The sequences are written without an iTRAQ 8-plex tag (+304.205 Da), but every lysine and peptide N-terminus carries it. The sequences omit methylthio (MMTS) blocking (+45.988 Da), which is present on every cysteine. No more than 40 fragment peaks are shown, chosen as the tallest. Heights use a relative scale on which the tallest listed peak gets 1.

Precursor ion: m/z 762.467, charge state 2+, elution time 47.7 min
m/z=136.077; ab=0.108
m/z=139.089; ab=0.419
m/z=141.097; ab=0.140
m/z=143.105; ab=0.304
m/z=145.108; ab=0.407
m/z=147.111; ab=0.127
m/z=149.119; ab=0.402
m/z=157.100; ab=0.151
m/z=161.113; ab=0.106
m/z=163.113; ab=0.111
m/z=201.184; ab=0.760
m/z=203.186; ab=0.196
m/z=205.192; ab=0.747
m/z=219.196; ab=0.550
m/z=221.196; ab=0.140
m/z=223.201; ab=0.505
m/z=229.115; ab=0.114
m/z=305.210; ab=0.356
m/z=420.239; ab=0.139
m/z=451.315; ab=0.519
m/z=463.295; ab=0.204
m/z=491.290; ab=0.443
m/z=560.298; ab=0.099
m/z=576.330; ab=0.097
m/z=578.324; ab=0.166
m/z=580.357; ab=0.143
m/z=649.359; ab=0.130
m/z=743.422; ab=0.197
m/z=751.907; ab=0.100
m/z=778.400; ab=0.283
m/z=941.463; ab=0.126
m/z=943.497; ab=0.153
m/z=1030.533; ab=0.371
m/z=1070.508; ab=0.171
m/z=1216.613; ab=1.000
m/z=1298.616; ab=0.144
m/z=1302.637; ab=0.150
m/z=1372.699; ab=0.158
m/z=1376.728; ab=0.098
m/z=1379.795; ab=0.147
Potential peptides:
* DGVVLGVEK	about even, 45%
* DGVVLVGEK	less likely, 15%
Assigned peaks (top candidate): 451.315 y1; 305.210 whole tag; 580.357 y2; 420.239 b1; 576.330 b3
Apparently also in the isolation window: WSAEYEK [z=2] - 578.324 b2; 649.359 b3; 743.422 y3; 778.400 b4; 941.463 b5; 943.497 y5; 1030.533 y6; 1070.508 b6

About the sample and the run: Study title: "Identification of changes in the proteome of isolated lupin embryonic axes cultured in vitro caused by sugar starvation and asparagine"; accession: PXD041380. Species listed for the study: Lupinus albus and Lupinus mutabilis. Experimental condition: material: embryonic axes; time: 96 h in vitro culture; medium: Heller medium. Enzyme used for proteolysis: trypsin. Mass spectrometer used: Q Exactive.